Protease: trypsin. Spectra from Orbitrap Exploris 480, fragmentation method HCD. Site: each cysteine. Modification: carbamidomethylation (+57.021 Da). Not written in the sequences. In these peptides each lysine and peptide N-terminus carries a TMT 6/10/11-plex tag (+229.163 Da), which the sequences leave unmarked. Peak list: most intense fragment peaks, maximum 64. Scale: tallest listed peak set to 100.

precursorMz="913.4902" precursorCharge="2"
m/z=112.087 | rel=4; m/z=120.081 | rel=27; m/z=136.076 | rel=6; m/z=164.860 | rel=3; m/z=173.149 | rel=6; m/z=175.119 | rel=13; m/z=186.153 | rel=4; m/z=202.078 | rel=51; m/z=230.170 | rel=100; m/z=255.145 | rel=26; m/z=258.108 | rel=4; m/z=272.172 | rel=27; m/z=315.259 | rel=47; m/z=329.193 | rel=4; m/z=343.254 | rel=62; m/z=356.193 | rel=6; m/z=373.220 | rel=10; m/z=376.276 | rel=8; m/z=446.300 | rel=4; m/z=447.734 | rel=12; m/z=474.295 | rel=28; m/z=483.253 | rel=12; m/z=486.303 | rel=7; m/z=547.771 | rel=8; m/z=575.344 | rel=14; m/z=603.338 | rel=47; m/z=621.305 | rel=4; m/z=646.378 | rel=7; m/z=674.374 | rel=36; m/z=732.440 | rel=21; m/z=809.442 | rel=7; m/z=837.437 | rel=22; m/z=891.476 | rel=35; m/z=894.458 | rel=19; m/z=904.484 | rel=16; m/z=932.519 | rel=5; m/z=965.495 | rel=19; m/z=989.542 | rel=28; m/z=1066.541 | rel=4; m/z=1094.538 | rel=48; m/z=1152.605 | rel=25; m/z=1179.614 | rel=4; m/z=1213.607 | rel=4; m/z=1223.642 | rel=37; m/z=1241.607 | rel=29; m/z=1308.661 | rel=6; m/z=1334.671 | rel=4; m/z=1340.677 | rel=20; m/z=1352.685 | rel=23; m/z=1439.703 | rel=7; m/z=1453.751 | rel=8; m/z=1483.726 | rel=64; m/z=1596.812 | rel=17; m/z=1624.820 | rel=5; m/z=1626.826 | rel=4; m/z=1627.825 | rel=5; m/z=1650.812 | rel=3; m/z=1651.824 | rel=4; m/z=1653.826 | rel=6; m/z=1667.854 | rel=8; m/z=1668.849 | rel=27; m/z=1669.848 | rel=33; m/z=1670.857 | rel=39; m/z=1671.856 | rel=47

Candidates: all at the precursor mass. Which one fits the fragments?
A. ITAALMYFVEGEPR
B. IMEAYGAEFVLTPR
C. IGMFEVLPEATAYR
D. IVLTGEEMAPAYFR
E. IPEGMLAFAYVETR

Final answer: B, IMEAYGAEFVLTPR. Matched b and y ions per candidate: 4 for A, 22 for B, 3 for C, 3 for D and 3 for E.

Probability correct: 0.99
Annotated peaks: {"230.17": "intact tag", "1483.73": "y13", "343.25": "b1", "1094.54": "b8", "315.26": "a1", "603.34": "b3", "1223.64": "y11", "674.37": "b4", "1241.61": "b9", "474.30": "b2", "989.54": "y9", "120.08": "immonium F", "272.17": "y2", "255.15": "y2-NH3", "1152.61": "y10", "1352.69": "y12", "837.44": "b5", "732.44": "y6", "1340.68": "b10", "965.50": "b7", "894.46": "b6", "904.48": "precursor-H2O^2", "575.34": "a3", "175.12": "y1", "373.22": "y3", "1453.75": "b11", "809.44": "a5", "486.30": "y4", "646.38": "a4", "356.19": "y3-NH3", "136.08": "immonium Y", "932.52": "y8", "112.09": "immonium R-NH3", "1334.67": "y12-H2O", "1066.54": "a8", "1213.61": "a9", "446.30": "a2", "258.11": "int. GAE"}